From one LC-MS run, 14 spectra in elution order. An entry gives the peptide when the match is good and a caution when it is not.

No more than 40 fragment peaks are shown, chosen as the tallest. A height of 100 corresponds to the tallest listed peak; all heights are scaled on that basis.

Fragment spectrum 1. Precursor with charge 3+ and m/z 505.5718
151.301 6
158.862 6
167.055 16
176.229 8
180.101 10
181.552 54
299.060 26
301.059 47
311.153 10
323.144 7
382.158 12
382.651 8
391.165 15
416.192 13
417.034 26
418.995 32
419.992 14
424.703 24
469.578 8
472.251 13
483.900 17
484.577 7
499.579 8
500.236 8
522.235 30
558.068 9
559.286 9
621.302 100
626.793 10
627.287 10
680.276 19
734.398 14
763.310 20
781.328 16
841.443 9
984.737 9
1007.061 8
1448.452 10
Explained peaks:
mz,ion
311.153,y5 2+
323.144,b3
382.158,b8-H2O 2+
382.651,b8-NH3 2+
391.165,b8 2+
522.235,y4
621.302,y5
680.276,b7
734.398,y6
763.310,b8-H2O
781.328,b8
Potential peptides:
1. NAHGDANTIVC(+57.02)NTK (confidence 0.90)

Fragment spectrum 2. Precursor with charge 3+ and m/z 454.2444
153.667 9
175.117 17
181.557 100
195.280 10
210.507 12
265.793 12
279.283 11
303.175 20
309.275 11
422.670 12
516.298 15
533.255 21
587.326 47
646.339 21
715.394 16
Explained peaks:
mz,ion
175.117,y1
303.175,y2
516.298,y4
533.255,b5
587.326,y5
646.339,b6
715.394,y6
Potential peptides:
1. KSTESLQANVQR (confidence 0.99)

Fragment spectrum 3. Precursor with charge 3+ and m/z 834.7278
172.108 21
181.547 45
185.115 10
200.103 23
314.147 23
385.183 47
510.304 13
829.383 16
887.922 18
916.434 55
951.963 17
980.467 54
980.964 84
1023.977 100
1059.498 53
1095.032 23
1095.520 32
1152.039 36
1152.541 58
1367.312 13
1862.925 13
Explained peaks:
mz,ion
172.108,a2
200.103,b2
314.147,b3
385.183,b4
887.922,y21 2+
916.434,y22 2+
951.963,y23 2+
980.467,y24 2+
980.964,y24 2+ iso1
1023.977,y25 2+
1059.498,y26 2+
1095.032,y27 2+
1152.039,y28 2+
1152.541,y28 2+ iso1
Potential peptides:
1. (+57.02)-AANAASGAGGSSAAAGSRPGDGGSLGSGAR (confidence 0.30)

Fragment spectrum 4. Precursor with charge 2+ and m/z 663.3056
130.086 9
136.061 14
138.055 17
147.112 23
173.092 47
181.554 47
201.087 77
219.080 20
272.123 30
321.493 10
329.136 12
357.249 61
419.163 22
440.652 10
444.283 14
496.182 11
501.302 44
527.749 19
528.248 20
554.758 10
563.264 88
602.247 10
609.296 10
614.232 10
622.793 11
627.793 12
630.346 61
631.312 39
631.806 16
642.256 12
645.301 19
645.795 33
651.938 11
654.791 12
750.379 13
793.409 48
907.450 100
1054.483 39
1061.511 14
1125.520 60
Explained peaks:
mz,ion
130.086,y1-NH3
147.112,y1
173.092,a2
201.087,b2
219.080,int AM(+15.99)
272.123,b3
357.249,y3
419.163,b4
444.283,y4
496.182,int AM(+15.99)NY
501.302,y5
527.749,y9 2+
528.248,y9 2+ iso1
563.264,y10 2+
630.346,y6
654.791,parent-NH3 2+
793.409,y7
907.450,y8
1054.483,y9
1125.520,y10
Potential peptides:
1. AEAM(+15.99)NYEGSPIK (confidence 0.99)

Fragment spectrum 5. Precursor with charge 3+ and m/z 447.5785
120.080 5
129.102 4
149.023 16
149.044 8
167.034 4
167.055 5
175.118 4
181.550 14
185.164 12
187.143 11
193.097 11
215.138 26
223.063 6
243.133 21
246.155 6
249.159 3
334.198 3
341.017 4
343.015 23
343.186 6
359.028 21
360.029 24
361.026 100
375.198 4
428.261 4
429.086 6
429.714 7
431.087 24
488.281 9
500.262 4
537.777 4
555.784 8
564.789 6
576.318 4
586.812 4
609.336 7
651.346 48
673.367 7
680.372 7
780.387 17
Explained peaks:
mz,ion
120.080,Imm-F
129.102,y1-H2O
185.164,a2
428.261,y4-H2O
500.262,y9 2+
555.784,y10-H2O 2+
564.789,y10 2+
609.336,y5
Potential peptides:
1. VIEGSFVYK(+57.02)GGK (confidence 0.35)

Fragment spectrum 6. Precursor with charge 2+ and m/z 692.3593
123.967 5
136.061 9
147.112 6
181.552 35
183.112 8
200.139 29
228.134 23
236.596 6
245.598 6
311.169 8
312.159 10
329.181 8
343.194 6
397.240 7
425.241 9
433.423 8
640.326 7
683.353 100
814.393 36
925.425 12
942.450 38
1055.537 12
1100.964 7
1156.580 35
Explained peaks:
mz,ion
147.112,y1
200.139,a2
228.134,b2
311.169,b3-H2O
329.181,b3
343.194,int TIQ
425.241,b4-NH3
640.326,y6
683.353,parent-H2O 2+
814.393,y8
925.425,y9-NH3
942.450,y9
1055.537,y10
1156.580,y11
Potential peptides:
1. QVTIQSSGTFSTK (confidence 0.99)

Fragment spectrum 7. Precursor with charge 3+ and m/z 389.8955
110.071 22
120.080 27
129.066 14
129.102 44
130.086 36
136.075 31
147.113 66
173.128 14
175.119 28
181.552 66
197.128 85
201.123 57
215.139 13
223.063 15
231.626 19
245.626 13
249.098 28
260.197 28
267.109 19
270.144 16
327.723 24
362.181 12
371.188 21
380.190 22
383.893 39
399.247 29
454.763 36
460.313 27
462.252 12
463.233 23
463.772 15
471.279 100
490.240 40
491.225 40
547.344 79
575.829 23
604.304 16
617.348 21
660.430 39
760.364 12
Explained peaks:
mz,ion
110.071,Imm-H
129.102,y1-H2O
130.086,y1-NH3
147.113,y1
173.128,int IS-CO
201.123,int IS
245.626,b4-H2O 2+
249.098,int EH-H2O
260.197,y2
267.109,int EH
362.181,int IEH-H2O
371.188,b3
380.190,int IEH
383.893,parent-H2O 3+
399.247,y7 2+
454.763,y8-H2O 2+
460.313,y4
463.772,y8 2+
490.240,b4-H2O
491.225,b4-NH3
547.344,y5
604.304,b5-NH3
660.430,y6
Potential peptides:
1. QIEHISSLIK (confidence 0.99)

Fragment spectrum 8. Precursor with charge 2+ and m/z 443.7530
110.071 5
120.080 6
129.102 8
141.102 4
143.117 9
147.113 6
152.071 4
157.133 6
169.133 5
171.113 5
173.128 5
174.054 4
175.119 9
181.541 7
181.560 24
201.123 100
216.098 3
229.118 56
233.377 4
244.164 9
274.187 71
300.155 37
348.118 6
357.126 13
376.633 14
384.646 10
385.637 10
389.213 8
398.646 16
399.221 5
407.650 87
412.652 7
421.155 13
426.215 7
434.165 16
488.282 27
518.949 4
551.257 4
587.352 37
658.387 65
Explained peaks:
mz,ion
143.117,int AV-CO
171.113,int AV
175.119,y1
201.123,a2
229.118,b2
274.187,y2
300.155,b3
389.213,y3
399.221,b4
488.282,y4
587.352,y5
658.387,y6
Potential peptides:
1. DLAVVDVR (confidence 0.99)

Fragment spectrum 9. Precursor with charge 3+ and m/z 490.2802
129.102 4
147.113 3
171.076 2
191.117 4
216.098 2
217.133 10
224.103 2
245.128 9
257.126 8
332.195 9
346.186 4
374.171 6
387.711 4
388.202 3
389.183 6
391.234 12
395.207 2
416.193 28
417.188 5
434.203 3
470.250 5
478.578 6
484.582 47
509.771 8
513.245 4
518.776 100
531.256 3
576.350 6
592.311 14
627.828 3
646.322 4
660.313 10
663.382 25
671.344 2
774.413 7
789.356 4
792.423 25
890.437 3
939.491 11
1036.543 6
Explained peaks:
mz,ion
245.128,y2-NH3
Potential peptides:
1. ILTHGIFSGPAISR (confidence 0.45)

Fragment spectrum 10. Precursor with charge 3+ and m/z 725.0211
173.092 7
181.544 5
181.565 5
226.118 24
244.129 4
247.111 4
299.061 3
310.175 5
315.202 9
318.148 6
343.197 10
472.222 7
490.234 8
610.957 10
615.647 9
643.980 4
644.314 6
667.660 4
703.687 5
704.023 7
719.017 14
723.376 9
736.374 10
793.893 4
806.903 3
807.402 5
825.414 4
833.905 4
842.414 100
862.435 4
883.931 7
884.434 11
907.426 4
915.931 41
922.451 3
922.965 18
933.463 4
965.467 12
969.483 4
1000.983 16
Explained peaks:
mz,ion
173.092,b2
226.118,b3-H2O
244.129,b3
247.111,int VM(+15.99)
310.175,y2
315.202,a4
318.148,int AVM(+15.99)
343.197,b4
472.222,b5-H2O
490.234,b5
643.980,y16 3+
644.314,y16 3+ iso1
667.660,y17 3+
703.687,parent-CH4SO 3+
704.023,parent-CH4SO 3+ iso1
719.017,parent-H2O 3+
736.374,y12 2+
793.893,y13 2+
833.905,y14-NH3 2+
842.414,y14 2+
883.931,y15-CH4SO 2+
884.434,y15-CH4SO 2+ iso1
907.426,y15-NH3 2+
915.931,y15 2+
933.463,y16-CH4SO 2+
965.467,y16 2+
1000.983,y17 2+
Potential peptides:
1. ATAVM(+15.99)PDGQFK(+57.02)DISLSEYK (confidence 0.20)
2. ATAVM(+15.99)PDGQFKDISLSE(+57.02)YK (confidence 0.10)
3. ATAVM(+15.99)PDGQFKD(+57.02)ISLSEYK (confidence 0.05)
The fragments leave the site open.

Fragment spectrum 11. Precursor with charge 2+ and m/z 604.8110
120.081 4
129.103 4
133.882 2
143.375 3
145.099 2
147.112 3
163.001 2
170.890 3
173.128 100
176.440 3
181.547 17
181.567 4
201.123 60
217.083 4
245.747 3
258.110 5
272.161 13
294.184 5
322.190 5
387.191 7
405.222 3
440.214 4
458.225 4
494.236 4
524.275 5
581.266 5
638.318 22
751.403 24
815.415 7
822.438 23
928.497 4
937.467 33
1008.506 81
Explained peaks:
mz,ion
120.081,Imm-F
129.103,y1-H2O
147.112,y1
173.128,a2
201.123,b2
258.110,int ADA
272.161,b3
294.184,y2
387.191,b4
440.214,b5-H2O
458.225,b5
524.275,y4
638.318,y5
751.403,y6
822.438,y7
937.467,y8
1008.506,y9
Potential peptides:
1. SLADAINTEFK (confidence 0.99)

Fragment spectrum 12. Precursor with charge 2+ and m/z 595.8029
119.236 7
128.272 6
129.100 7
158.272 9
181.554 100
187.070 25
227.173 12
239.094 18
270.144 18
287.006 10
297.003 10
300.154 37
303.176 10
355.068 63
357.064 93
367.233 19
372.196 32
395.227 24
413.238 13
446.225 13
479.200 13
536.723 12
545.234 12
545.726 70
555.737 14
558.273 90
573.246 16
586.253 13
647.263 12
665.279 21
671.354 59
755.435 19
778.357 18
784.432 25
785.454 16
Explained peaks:
mz,ion
187.070,b2
300.154,b3
303.176,y2
395.227,b4-H2O
413.238,b4
446.225,y6 2+
665.279,y4
778.357,y5
Potential peptides:
1. EGLLLW(+15.99)C(+57.02)QR (confidence 0.65)

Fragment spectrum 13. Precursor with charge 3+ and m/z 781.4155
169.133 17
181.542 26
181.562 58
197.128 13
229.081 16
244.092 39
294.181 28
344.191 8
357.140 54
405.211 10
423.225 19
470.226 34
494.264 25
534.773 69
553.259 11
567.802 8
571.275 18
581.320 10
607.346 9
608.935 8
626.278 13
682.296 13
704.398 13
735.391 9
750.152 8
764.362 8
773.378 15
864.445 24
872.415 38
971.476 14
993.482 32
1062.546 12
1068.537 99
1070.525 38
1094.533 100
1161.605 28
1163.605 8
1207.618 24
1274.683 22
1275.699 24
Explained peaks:
mz,ion
344.191,y3-H2O
534.773,y9 2+
581.320,b10 2+
626.278,y5
704.398,b6
872.415,y7
971.476,y8
1068.537,y9
1161.605,b10
1163.605,y10-H2O
1274.683,b11
Potential peptides:
1. VKDVYVITDQIPVFVTM(+31.99)SQK (confidence 0.40)

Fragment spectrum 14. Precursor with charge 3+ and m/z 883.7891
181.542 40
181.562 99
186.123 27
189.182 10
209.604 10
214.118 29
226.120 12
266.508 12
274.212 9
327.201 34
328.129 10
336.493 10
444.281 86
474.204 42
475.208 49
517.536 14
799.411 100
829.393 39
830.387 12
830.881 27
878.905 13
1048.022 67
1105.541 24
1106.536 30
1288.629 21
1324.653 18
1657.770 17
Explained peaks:
mz,ion
186.123,a2
214.118,b2
327.201,b3
829.393,y17 2+
1048.022,y21 2+
1105.541,y22 2+
1657.770,y17
Potential peptides:
1. NVLLDPQLVPGGGASEM(+31.99)AVAHALTEK (confidence 0.35)

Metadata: The analysed material came from Mus musculus. Sample details: strain: immortalized bone-marrow-derived macrophages (iBMDM); material: cells; genotype: AOAH knockout; treatment: Pam3CSK4 priming then transfected Kdo2-lipid A (double stimulation); time: 6 h priming then 24 h transfection. Digestion: trypsin. The measurements used LTQ Orbitrap Elite as the mass spectrometer and HCD for fragmentation.